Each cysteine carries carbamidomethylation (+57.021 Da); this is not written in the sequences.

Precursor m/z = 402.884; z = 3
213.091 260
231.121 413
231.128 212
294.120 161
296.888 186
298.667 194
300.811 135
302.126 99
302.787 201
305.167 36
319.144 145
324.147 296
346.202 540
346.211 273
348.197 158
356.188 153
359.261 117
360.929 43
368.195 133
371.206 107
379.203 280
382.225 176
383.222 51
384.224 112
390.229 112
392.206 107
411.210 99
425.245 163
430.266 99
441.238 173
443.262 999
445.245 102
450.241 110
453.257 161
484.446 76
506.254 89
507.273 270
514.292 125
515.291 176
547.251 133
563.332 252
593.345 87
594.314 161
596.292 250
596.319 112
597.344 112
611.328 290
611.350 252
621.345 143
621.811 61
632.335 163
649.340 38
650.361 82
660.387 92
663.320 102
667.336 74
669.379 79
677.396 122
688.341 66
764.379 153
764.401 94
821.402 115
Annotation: y4 = 346.211; y5 +P = 443.262; y6 +A = 514.292; y7 +P = 611.350; b5 = 596.292; b7 +PA = 764.379; y7-NH3 = 594.314; b4-H2O = 392.206
Proposed peptide: SGKHWPAPAGAK
Confidence: fairly high, 90%
Modified residues: none
Elemental formula: C55H83N17O14
Explained intensity: 22%
Bonds covered: 4 of 11
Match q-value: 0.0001
Protein: Succinate dehydrogenase iron-sulfur subunit (CCNA_03641, A0A0H3CC40)
Protein positions: 14-25
Organism: Caulobacter vibrioides
Neutral mass: 1205.630 Da
Residues whose order the peaks leave open: S1-W5, A9-K12

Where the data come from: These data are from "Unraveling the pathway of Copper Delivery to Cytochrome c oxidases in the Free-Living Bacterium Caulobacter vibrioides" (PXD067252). Taxonomy: Caulobacter vibrioides NA1000. Recorded for this sample: strain: NA1000; material: whole cells. Digest: trypsin. MS used: timsTOF Pro.